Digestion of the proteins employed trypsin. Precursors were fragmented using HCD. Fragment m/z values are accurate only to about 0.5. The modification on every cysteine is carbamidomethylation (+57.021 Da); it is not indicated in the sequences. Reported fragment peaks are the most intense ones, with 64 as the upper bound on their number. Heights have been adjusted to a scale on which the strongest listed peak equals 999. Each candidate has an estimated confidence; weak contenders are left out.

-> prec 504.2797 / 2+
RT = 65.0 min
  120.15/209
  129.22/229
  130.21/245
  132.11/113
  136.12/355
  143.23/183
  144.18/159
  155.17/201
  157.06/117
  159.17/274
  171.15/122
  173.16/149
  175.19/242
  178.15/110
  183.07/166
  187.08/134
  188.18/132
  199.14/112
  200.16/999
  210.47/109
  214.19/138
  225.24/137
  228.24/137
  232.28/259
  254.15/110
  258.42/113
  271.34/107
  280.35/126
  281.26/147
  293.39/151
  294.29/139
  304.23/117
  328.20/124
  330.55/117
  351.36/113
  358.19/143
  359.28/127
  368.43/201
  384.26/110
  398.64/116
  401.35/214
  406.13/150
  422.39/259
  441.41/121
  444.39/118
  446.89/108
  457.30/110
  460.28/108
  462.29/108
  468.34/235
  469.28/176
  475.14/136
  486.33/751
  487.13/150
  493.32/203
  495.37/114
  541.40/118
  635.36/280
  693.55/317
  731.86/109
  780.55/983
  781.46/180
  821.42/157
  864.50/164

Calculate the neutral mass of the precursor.
It comes to 1006.545 Da, via (m/z − 1.00728) × 2.

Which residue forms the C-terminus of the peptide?
Lysine [K].

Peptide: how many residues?
Residues: 10.

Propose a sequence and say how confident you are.
NLSSIAAGFK (secure, 99%)

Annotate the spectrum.
120.15 F immonium | 129.22 y1-H2O | 130.21 y1-NH3 | 200.16 a2 | 228.24 b2 | 351.36 y3 | 384.26 b4-H2O | 422.39 y4 | 493.32 y5 | 495.37 prec-H2O++ | 693.55 y7 | 780.55 y8 | 781.46 y8 M+1